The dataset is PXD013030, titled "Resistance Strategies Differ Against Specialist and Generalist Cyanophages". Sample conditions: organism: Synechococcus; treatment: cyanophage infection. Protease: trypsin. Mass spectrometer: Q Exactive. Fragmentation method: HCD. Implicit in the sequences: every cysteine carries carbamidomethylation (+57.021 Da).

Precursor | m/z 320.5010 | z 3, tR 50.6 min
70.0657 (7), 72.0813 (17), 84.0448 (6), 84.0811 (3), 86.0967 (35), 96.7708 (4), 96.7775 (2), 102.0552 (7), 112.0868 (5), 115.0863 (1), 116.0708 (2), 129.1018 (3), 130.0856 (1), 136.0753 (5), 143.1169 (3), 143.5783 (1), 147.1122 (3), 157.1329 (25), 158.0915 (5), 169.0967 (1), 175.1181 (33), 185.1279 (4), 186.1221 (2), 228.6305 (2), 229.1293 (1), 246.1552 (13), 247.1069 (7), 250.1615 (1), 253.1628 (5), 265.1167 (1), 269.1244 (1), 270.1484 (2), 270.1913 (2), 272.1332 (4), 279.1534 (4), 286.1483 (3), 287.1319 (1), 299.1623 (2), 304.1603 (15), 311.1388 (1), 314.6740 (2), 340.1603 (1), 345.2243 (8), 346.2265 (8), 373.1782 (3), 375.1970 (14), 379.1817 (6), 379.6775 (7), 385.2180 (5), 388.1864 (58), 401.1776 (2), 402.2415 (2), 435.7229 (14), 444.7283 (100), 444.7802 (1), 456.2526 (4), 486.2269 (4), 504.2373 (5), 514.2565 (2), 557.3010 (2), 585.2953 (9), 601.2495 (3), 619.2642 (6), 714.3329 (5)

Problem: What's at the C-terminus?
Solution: R, arginine.

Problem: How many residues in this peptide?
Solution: Number of residues: 8.

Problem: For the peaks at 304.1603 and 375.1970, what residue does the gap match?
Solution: Here the gap is 71.0367, a match for alanine (A) with its residue mass of 71.0371.

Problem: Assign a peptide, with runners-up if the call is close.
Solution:
#1 ALRDEAER (99%)

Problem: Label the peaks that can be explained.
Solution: y1 = 175.12, y2 = 304.16, y3 = 375.20, y4 = 504.24, y5 = 619.26, y6++ = 388.19, y7++ = 444.73, b2 = 185.13, b4 = 456.25, b4++ = 228.63, b5 = 585.30, y1-NH3 = 158.09, y2-H2O = 286.15, y2-NH3 = 287.13, y2-H2O++ = 143.58, y4-H2O = 486.23, y5-H2O = 601.25, y6-H2O++ = 379.18, y6-NH3++ = 379.68, y7-H2O++ = 435.72, a2 = 157.13, a5 = 557.30, int LR = 270.19, int RD = 272.13, int LRD = 385.22, int RDE = 401.18, int LRDE = 514.26, E-H2O immonium = 84.04, L/I immonium = 86.10, E immonium = 102.06, R-NH3 immonium = 112.09

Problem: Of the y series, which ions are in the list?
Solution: y1, y2, y3, y4, y5, y6 and y7.

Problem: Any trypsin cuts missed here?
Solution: 1 left uncut: after R3.